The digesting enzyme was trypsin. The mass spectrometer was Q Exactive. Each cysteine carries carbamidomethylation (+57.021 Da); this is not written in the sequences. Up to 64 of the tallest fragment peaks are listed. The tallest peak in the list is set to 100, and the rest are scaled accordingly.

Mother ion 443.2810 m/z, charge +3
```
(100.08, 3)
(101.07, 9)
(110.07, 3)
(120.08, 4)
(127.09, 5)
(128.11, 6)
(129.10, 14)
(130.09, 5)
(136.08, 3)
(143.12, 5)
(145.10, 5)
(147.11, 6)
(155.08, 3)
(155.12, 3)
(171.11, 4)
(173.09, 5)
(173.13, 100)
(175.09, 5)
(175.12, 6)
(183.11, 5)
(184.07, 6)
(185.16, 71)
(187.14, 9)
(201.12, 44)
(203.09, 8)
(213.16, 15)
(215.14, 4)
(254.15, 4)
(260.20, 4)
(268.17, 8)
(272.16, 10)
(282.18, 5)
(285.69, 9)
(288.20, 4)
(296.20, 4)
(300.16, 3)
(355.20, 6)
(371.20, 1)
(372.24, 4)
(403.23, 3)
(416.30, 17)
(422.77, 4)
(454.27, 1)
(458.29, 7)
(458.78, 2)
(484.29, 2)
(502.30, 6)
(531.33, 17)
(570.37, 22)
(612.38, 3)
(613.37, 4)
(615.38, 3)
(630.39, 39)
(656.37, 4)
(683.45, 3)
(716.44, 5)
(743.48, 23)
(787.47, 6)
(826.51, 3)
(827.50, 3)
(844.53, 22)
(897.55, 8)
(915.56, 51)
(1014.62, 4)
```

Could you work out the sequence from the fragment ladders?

Precursor record: m/z 443.2810 | charge 3+ | neutral mass 1326.821 Da.

Stepping through the y ions from the C-terminus, beginning from water plus a proton (19.018):
y1 147.11: +128.09 = K
y2 260.20: +113.09 = L/I
y3 416.30: +156.10 = R
y4 531.33: +115.03 = D
y5 630.39: +99.06 = V
y6 743.48: +113.09 = L/I
y7 844.53: +101.05 = T
y8 915.56: +71.03 = A
Step from the last y ion to MH+: 412.27 = a stretch that the mass alone does not identify

Partial sequence: {412.27}ATLVDRLK. I and L are not distinguished.

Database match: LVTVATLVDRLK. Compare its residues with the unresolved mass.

412.27: LVTV, 412.269 by calculation
The peptide's calculated mass is 1326.823 Da.

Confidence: near certain, 99%
Peak labels: 147.11 y1 | 260.20 y2 | 416.30 y3 | 531.33 y4 | 630.39 y5 | 743.48 y6 | 372.24 y6++ | 844.53 y7 | 422.77 y7++ | 915.56 y8 | 458.29 y8++ | 213.16 b2 | 129.10 y1-H2O | 130.09 y1-NH3 | 613.37 y5-NH3 | 826.51 y7-H2O | 827.50 y7-NH3 | 897.55 y8-H2O | 296.20 b3-H2O | 185.16 a2 | 143.12 internal VA-CO | 145.10 internal AT-CO | 155.08 internal AT-H2O | 171.11 internal VA | 173.09 internal AT | 173.13 internal VT-CO | 183.11 internal VT-H2O | 187.14 internal TL-CO | 201.12 internal VT | 215.14 internal TL | 254.15 internal TVA-H2O | 272.16 internal TVA | 371.20 internal VDR | 484.29 internal LVDR